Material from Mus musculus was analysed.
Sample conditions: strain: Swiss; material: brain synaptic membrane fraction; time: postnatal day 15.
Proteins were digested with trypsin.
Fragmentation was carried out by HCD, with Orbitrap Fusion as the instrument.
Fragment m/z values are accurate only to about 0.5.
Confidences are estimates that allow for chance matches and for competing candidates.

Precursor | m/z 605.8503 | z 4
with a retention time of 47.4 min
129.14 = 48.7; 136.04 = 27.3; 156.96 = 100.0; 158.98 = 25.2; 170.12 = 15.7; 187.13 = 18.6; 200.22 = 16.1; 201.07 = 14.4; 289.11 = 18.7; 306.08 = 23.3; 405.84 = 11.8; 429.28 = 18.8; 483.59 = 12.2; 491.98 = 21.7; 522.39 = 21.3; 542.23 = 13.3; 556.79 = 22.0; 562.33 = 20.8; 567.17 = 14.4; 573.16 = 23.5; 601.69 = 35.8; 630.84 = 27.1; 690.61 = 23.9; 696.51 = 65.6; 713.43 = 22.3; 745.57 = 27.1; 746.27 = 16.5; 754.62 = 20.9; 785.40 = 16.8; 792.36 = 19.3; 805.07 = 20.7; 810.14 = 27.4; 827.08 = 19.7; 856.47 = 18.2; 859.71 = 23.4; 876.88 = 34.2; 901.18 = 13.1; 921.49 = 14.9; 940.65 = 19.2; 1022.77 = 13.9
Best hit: WFPTHVQVTVLQAKDLKPKGK
Confidence in the match: 99%
Formula: C114H182N30O28
Calculated mass: 2419.3740 Da
Explained intensity: 36%
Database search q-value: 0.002
Observed mass: 2419.372 Da
Peak annotations:
429.28	y4
785.40	y7
556.79	y10^2
713.43	y13^2
827.08	y15^2
876.88	y16^2
696.51	y19^3
129.14	y1-H2O
187.13	y2-NH3
306.08	a2
745.57	b13-H2O^2 or y20^3
601.69	p-H2O^4